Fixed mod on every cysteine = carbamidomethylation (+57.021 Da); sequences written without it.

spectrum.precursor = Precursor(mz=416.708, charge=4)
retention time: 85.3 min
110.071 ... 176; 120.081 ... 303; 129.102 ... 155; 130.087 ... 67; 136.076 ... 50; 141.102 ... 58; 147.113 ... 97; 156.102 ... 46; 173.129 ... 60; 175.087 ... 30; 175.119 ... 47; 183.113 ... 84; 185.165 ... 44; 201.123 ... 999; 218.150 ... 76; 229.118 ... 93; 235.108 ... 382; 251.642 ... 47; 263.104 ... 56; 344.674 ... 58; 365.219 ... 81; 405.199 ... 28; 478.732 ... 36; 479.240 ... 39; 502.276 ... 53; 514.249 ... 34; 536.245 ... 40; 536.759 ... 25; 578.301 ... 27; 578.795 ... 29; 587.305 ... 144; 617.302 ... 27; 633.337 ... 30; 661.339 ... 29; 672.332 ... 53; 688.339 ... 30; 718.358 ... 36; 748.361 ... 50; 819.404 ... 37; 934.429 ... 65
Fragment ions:
201.12	a2
235.11	int. DF-CO
120.08	imm. F
110.07	imm. H
129.10	y1-H2O
587.31	y10^2+
147.11	y1
229.12	b2
183.11	y3^2+
365.22	y3
218.15	y2
130.09	y1-NH3
344.67	y6^2+
263.10	int. DF
502.28	y4
748.36	b6
251.64	y4^2+
479.24	y12^3+
718.36	y12^2+
688.34	y6
578.80	y10-NH3^2+
578.30	y10-H2O^2+
617.30	y5
Candidates, best first:
* DLDFTRLDADHFAK, probability 99%
Modified residues: none | Elemental formula: C74H110N20O24 | Explained intensity: 81% | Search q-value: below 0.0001 | Precursor neutral mass: 1662.803 Da

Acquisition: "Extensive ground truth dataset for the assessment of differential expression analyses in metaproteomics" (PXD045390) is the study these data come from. Digestion: trypsin. The fragmentation method was HCD, and the measurements were made on Orbitrap Exploris 480.